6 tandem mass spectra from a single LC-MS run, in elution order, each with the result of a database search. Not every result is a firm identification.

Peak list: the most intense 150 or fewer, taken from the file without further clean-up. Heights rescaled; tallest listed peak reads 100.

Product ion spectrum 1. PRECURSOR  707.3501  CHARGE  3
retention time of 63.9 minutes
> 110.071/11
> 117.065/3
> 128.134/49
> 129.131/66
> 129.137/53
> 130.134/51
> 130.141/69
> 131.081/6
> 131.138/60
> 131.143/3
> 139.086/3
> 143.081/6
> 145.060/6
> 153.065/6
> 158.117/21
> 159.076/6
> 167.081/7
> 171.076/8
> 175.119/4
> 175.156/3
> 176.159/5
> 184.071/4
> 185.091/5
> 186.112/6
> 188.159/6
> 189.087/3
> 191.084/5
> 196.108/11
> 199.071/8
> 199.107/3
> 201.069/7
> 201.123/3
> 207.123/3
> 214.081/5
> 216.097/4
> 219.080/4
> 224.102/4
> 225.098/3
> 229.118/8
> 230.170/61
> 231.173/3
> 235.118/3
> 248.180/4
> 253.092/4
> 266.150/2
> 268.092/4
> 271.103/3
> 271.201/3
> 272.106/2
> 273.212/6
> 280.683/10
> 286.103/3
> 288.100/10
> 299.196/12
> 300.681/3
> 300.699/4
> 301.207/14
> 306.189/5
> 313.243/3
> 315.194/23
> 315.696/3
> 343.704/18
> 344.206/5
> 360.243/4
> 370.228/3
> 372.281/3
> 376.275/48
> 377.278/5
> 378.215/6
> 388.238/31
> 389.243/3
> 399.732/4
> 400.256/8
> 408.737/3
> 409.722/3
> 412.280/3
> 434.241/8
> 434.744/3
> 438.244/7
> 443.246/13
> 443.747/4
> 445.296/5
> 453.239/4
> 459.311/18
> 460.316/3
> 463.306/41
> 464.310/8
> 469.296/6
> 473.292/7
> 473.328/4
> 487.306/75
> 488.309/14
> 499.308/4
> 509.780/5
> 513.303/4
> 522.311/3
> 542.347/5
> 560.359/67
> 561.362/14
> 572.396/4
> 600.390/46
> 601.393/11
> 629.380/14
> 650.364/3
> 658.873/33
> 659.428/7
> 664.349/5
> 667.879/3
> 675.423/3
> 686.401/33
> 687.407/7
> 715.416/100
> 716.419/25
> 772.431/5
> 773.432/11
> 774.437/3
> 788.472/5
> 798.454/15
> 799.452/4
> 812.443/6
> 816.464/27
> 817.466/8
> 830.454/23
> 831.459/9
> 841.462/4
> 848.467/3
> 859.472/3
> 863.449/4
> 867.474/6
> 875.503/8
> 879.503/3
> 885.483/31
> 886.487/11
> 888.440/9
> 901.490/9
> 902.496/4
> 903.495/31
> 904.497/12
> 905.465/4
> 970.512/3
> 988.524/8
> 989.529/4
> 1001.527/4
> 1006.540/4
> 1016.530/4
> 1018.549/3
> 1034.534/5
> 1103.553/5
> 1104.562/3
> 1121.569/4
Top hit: (+229.16)-ASVLDTSMSAGSGS(+79.97)PSK(+229.16)
Confidence: 0.99
Other contenders: none found
Elemental formula: C79[13C]8H149N20[15N]2O34PS | Theoretical neutral mass: 2119.0274 Da | Stretches of unproven order: A10-S14
Annotation:
internal GS-28: 117.065
reporter: 128.134
reporter: 129.131
reporter: 129.137
reporter: 130.134
reporter: 130.141
internal SA-28: 131.081
reporter: 131.138
reporter: 131.143
internal GS: 145.060
internal SA: 159.076
internal PS-18: 167.081
internal TS-18: 171.076
internal PS: 185.091
internal TS: 189.087
internal SM-28: 191.084
internal SM-18: 201.069
internal LD-28: 201.123
internal SAG: 216.097
internal SM: 219.080
internal LD: 229.118
whole tag: 230.170
whole tag M+1: 231.173
a1: 273.212
y3^2: 280.683
b1: 301.207
y4-98^2: 315.194
y4-98^2 M+1: 315.696
y5-98^2: 343.704
y5-98^2 M+1: 344.206
a2: 360.243
b2-18: 370.228
y1: 376.275
y1 M+1: 377.278
b2: 388.238
b2 M+1: 389.243
y2-18: 445.296
a3: 459.311
a3 M+1: 460.316
y2: 463.306
y2 M+1: 464.310
b3-18: 469.296
b3: 487.306
b3 M+1: 488.309
y3-18: 542.347
y3: 560.359
y3 M+1: 561.362
a4: 572.396
b4: 600.390
b4 M+1: 601.393
y4-98: 629.380
y5-98: 686.401
y5-98 M+1: 687.407
b5: 715.416
b5 M+1: 716.419
y6-98: 773.432
y6-98 M+1: 774.437
a6: 788.472
b6-18: 798.454
b6-18 M+1: 799.452
b6: 816.464
b6 M+1: 817.466
y7-98: 830.454
y7-98 M+1: 831.459
a7: 875.503
b7-18: 885.483
b7-18 M+1: 886.487
y8-98: 901.490
y8-98 M+1: 902.496
b7: 903.495
b7 M+1: 904.497
y9-98: 988.524
y9-98 M+1: 989.529
a8: 1006.540
b8-18: 1016.530
b8: 1034.534
b9-18: 1103.553
b9-18 M+1: 1104.562
b9: 1121.569

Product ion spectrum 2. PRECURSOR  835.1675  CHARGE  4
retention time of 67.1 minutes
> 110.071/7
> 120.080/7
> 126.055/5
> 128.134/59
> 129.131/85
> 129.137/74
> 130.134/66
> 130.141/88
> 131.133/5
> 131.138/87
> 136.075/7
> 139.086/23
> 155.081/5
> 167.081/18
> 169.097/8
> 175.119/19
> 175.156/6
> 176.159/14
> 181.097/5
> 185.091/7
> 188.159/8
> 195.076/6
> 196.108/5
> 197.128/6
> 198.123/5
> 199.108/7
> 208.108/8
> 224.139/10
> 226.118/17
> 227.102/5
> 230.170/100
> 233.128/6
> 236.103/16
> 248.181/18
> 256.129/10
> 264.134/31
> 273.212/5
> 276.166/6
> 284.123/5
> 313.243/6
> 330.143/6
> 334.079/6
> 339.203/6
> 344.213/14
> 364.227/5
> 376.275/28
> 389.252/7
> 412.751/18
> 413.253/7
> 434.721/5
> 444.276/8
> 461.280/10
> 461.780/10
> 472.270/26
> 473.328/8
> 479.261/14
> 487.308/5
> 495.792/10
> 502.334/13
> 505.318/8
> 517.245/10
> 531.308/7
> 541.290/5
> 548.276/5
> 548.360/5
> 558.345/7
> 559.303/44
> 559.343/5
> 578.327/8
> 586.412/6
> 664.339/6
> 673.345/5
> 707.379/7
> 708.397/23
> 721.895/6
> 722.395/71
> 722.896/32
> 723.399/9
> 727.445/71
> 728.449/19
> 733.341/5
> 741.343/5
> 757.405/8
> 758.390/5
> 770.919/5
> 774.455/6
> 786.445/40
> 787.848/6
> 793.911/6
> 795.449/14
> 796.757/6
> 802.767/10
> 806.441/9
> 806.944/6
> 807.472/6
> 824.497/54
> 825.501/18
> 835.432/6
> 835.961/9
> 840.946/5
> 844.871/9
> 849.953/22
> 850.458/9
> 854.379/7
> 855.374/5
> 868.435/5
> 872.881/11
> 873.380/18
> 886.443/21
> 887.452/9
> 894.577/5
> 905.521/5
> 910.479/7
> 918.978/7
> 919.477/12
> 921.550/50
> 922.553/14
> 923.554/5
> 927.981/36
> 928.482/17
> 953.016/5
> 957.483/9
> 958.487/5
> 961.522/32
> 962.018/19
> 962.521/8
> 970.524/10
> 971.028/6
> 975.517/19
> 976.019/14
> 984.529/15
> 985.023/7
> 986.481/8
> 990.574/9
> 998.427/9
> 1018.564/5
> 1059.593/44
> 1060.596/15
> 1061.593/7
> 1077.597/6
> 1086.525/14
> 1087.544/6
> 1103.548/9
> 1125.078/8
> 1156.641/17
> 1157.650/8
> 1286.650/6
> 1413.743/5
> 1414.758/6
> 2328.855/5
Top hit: (+229.16)-NQSPTEAEK(+229.16)PASSS(+79.97)LPSS(+79.97)PPPQLLTR
Confidence: 0.60
Other contenders: (+229.16)-NQSPTEAEK(+229.16)PASS(+79.97)SLPSS(+79.97)PPPQLLTR - 0.30; (+229.16)-NQSPTEAEK(+229.16)PAS(+79.97)SSLPSS(+79.97)PPPQLLTR - 0.05
Annotation under the best match:
reporter: 128.134
reporter: 129.131
reporter: 129.137
reporter: 130.134
reporter: 130.141
reporter: 131.133
reporter: 131.138
internal SP-18: 167.081
internal PA: 169.097
y1: 175.119
internal PT-18: 181.097
internal SP: 185.091
internal PQ-28: 198.123
internal PT: 199.108
internal PQ: 226.118
whole tag: 230.170
internal PAS: 256.129
y2: 276.166
internal PQL: 339.203
b1: 344.213
y6^2: 364.227
y3: 389.252
y7^2: 412.751
y7^2 M+1: 413.253
a2: 444.276
y8^2: 461.280
y8^2 M+1: 461.780
b2: 472.270
internal EK(+229.16): 487.308
y9-98^2: 495.792
y4: 502.334
a3: 531.308
b3-18: 541.290
internal AEK(+229.16): 558.345
b3: 559.303
b9^2: 722.395
b9^2 M+1: 722.896
b9^2 M+2: 723.399
y6: 727.445
y6 M+1: 728.449
b5: 757.405
b10^2: 770.919
b11^2: 806.441
b11^2 M+1: 806.944
y7-17: 807.472
y7: 824.497
y7 M+1: 825.501
b12-18^2: 840.946
b12^2: 849.953
b12^2 M+1: 850.458
b6-18: 868.435
b6: 886.443
b6 M+1: 887.452
y8: 921.550
y8 M+1: 922.553
y8 M+2: 923.554
b14-98^2: 927.981
b14-98^2 M+1: 928.482
b7: 957.483
b7 M+1: 958.487
b15-98^2: 984.529
b15-98^2 M+1: 985.023
y9-98: 990.574
y10-98: 1077.597
b8: 1086.525

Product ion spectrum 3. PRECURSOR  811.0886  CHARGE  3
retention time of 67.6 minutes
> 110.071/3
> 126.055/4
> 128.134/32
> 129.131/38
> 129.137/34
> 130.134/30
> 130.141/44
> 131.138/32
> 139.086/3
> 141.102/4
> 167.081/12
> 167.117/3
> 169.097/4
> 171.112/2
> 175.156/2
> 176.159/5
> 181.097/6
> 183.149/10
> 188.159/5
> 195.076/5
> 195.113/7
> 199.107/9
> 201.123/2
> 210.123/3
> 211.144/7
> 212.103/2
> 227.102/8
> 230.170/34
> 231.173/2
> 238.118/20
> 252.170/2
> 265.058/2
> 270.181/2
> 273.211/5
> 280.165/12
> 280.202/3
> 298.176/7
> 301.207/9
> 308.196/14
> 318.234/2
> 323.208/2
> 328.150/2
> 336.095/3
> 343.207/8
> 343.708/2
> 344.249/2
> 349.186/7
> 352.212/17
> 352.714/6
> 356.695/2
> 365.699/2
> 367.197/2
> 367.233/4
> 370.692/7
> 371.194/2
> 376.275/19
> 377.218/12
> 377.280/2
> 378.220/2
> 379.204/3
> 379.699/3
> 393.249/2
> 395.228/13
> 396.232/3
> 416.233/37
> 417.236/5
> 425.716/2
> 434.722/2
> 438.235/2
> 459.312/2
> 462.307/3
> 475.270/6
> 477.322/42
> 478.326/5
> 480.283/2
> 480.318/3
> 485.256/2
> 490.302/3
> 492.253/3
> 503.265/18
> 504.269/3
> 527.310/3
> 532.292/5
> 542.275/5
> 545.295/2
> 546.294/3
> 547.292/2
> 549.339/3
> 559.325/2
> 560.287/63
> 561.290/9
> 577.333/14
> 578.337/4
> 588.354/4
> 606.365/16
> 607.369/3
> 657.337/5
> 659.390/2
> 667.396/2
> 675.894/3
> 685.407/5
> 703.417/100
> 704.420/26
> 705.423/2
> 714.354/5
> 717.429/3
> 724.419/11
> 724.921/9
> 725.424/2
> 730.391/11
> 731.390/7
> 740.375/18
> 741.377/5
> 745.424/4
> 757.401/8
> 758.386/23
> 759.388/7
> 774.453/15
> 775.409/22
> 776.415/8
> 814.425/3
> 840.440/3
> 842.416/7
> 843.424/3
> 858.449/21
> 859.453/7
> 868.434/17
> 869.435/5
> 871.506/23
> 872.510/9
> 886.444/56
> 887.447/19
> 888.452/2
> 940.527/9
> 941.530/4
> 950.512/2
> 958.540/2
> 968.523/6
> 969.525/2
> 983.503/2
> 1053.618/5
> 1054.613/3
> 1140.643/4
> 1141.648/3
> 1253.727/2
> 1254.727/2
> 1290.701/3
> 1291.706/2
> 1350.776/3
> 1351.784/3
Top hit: (+229.16)-ADSGPTQPPLSLS(+79.97)PAPETK(+229.16)
Confidence: 0.90
Other contenders: (+229.16)-ADSGPTQPPLS(+79.97)LSPAPETK(+229.16) - 0.05
Elemental formula: C98[13C]8H174N23[15N]2O37P | Theoretical neutral mass: 2430.2449 Da | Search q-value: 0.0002 | Stretches of unproven order: P9-S13
Annotation under the best match:
reporter: 128.134
reporter: 129.131
reporter: 129.137
reporter: 130.134
reporter: 130.141
reporter: 131.138
internal PA-28: 141.102
internal PP-28: 167.117
internal PA: 169.097
internal PT-28: 171.112
internal PT-18: 181.097
internal PL-28: 183.149
internal PP: 195.113
internal PT: 199.107
internal LS: 201.123
internal PL: 211.144
internal PE: 227.102
whole tag: 230.170
whole tag M+1: 231.173
internal S(+79.97)P: 265.058
a1: 273.211
internal PLS-18: 280.165
internal PLS: 298.176
b1: 301.207
internal PPL: 308.196
internal PET: 328.150
internal S(+79.97)PA: 336.095
y4-18^2: 343.207
y4-18^2 M+1: 343.708
y4^2: 352.212
y4^2 M+1: 352.714
y1: 376.275
y1 M+1: 377.280
internal PPLS: 395.228
internal PPLS M+1: 396.232
b2: 416.233
b2 M+1: 417.236
y2-18: 459.312
a3: 475.270
y2: 477.322
y2 M+1: 478.326
b3-18: 485.256
b3: 503.265
b3 M+1: 504.269
y8-98^2: 527.310
a4: 532.292
b4-18: 542.275
b4: 560.287
b4 M+1: 561.290
y3-18: 588.354
y3: 606.365
y3 M+1: 607.369
b5: 657.337
y11-98^2: 675.894
y4-18: 685.407
y4: 703.417
y4 M+1: 704.420
y4 M+2: 705.423
y12-98^2: 724.419
y12-98^2 M+1: 724.921
y12-98^2 M+2: 725.424
a6: 730.391
a6 M+1: 731.390
b6-18: 740.375
b6-18 M+1: 741.377
b6: 758.386
b6 M+1: 759.388
y5: 774.453
a7: 858.449
a7 M+1: 859.453
b7-18: 868.434
b7-18 M+1: 869.435
y6: 871.506
y6 M+1: 872.510
b7: 886.444
b7 M+1: 887.447
b7 M+2: 888.452
y7-98: 940.527
y7-98 M+1: 941.530
b8: 983.503
y8-98: 1053.618
y8-98 M+1: 1054.613
y9-98: 1140.643
y9-98 M+1: 1141.648
y10-98: 1253.727
y10-98 M+1: 1254.727
y11-98: 1350.776
y11-98 M+1: 1351.784

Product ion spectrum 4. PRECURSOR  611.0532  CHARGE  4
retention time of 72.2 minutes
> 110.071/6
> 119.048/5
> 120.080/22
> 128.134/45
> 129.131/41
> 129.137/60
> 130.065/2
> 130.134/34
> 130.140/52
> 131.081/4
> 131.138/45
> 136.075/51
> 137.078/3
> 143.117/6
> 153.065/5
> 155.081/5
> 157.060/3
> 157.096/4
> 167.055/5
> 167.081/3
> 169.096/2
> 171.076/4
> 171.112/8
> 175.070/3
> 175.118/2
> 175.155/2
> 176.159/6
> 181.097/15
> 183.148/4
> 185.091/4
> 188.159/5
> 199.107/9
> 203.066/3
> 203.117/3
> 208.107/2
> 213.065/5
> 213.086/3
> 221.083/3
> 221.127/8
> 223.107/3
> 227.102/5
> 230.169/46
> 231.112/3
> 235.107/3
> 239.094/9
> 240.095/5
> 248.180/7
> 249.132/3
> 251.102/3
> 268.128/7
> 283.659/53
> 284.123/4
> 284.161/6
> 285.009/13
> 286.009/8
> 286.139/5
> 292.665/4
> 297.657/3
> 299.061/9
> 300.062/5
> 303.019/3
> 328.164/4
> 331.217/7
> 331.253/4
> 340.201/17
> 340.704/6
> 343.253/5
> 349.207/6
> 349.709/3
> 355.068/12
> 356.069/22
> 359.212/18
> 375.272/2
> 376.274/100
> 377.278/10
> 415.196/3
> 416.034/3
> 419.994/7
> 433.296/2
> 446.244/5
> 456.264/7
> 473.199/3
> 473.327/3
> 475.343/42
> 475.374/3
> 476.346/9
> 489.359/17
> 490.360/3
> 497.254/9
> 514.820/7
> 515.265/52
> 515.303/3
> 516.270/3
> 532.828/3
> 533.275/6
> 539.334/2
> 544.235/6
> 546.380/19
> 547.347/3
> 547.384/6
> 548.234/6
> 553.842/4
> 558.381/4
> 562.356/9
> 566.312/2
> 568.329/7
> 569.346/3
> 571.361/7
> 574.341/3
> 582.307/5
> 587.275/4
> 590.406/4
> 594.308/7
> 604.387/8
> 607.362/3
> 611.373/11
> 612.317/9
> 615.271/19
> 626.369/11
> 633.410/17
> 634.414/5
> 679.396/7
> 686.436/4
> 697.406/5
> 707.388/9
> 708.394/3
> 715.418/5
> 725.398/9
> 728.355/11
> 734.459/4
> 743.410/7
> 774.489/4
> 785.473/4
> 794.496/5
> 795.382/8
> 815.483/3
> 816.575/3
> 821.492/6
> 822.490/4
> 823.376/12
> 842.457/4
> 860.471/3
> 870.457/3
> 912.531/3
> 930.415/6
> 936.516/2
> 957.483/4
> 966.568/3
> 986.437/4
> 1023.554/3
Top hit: (+229.16)-ESSPLY(+79.97)SPTFSDSTSAVK(+229.16)
Confidence: 0.40
Other contenders: (+229.16)-ESSPLYS(+79.97)PTFSDSTSAVK(+229.16) - 0.30; (+229.16)-ESS(+79.97)PLYSPTFSDSTSAVK(+229.16) - 0.15; (+229.16)-ESSPLYSPT(+79.97)FSDSTSAVK(+229.16) - 0.05
Annotation under the best match:
imm(F): 120.080
reporter: 128.134
reporter: 129.131
reporter: 129.137
reporter: 130.134
reporter: 130.140
reporter: 131.138
imm(Y): 136.075
imm(Y) M+1: 137.078
whole tag: 230.169
internal SPT-18: 268.128
internal SPT: 286.139
a1: 331.217
b1: 359.212
y1: 376.274
y1 M+1: 377.278
b2: 446.244
y2: 475.343
y2 M+1: 476.346
b3-18: 515.265
b3-18 M+1: 516.270
b3: 533.275
y3: 546.380
y3 M+1: 547.384
internal PTFSD: 548.234
y4: 633.410
y4 M+1: 634.414
a5: 715.418
b5-18: 725.398
y5: 734.459
b5: 743.410
y6: 821.492
y6 M+1: 822.490
y7: 936.516
b6: 986.437
y8: 1023.554

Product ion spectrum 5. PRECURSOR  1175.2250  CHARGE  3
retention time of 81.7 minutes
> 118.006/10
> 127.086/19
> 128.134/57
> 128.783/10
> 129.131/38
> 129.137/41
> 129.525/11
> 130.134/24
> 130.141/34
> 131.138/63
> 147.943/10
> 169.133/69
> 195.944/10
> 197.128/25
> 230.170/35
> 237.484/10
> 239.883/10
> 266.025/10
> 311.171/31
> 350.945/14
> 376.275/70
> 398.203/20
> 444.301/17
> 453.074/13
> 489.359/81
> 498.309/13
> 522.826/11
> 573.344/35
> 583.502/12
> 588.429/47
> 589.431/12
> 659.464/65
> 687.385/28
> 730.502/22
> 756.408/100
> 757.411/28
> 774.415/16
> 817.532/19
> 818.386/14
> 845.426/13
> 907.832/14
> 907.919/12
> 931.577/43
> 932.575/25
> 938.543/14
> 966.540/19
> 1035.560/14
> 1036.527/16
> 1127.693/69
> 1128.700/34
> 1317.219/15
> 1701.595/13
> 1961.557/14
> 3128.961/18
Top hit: none found

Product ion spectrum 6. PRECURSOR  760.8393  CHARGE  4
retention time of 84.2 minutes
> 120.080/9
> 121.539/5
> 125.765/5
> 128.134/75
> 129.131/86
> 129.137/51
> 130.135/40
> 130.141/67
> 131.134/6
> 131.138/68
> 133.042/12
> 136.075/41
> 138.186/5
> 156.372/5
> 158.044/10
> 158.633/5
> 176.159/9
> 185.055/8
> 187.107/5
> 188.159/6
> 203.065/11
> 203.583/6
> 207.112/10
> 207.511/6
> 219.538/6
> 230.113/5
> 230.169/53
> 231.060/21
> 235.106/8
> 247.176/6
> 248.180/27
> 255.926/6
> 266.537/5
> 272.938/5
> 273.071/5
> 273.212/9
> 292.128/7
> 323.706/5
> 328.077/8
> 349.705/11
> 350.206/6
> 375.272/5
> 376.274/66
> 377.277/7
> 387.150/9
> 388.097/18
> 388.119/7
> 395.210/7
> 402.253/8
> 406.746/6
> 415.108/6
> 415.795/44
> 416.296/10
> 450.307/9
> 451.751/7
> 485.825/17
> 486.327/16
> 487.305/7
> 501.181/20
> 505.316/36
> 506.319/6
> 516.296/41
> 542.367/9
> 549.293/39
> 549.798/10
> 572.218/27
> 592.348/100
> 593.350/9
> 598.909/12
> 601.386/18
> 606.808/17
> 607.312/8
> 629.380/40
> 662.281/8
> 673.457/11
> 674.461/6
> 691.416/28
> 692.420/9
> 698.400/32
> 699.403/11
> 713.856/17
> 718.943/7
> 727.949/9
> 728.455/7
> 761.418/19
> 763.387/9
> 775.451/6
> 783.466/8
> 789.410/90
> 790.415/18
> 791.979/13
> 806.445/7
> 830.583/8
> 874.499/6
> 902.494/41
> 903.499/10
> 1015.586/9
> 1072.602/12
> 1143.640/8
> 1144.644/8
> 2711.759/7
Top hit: none found

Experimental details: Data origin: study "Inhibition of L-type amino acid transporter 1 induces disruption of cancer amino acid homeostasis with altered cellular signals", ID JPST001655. The biological material was derived from Homo sapiens. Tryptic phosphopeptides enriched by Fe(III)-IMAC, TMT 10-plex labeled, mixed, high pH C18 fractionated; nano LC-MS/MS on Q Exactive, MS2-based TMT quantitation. Sample details: material: biliary tract cancer cells; strain: KKU-100; time: 30 min; extract: Fe(III)-IMAC phosphopeptide enrichment. Digest: trypsin. Source instrument: Q Exactive.